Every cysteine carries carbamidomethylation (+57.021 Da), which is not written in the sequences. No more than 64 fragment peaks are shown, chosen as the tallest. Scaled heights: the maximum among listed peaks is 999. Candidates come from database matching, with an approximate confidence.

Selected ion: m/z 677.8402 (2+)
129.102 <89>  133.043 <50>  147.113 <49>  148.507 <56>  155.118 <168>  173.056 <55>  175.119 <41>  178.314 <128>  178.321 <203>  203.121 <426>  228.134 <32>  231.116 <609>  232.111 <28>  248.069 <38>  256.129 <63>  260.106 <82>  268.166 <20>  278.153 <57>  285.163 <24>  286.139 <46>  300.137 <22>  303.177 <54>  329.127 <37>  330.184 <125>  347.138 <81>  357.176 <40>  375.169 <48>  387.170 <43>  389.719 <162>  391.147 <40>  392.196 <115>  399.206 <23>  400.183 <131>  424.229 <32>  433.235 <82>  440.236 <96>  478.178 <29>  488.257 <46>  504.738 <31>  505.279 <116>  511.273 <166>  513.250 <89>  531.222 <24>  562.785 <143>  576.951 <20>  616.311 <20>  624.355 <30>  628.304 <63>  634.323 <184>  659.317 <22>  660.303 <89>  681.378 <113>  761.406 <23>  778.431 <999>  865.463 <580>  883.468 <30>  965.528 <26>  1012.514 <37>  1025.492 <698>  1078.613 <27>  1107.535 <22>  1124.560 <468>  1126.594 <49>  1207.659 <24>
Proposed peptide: VMVCSPGLAHQR
Conf.: near certain, 99%
PTMs: only the fixed ones | Molecular formula: C56H95N19O16S2 | Matched intensity: 72% | Bonds covered: 11 of 11 | Measured neutral mass: 1353.666 Da | Residues whose order the peaks leave open: none
Identified fragments: C(cam) immonium at 133.043, y1 at 175.119, a2 at 203.121, b2 at 231.116, internal-VC-CO at 232.111, internal-CS at 248.069, internal-VC at 260.106, internal-PGL at 268.166, y2 at 303.177, internal-VCS-H2O at 329.127, b3 at 330.184, internal-VCS at 347.138, y7(2+) at 389.719, internal-MVC at 391.147, y8-H2O(2+) at 424.229, y8(2+) at 433.235, y3 at 440.236, internal-MVCS at 478.178, y9-NH3(2+) at 504.738, y4 at 511.273, y9(2+) at 513.250, y10(2+) at 562.785, y5 at 624.355, y11(2+) at 628.304, y6 at 681.378, y7-NH3 at 761.406, y7 at 778.431, y8 at 865.463, y9 at 1025.492, y10-NH3 at 1107.535, y10 at 1124.560

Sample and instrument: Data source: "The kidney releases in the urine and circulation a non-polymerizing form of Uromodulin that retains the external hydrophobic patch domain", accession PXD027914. Experimental condition: organism: Homo sapiens; method: Orbitrap Fusion Lumos, trypsin digest, EThcD. Protease: trypsin. The data were collected using HCD fragmentation.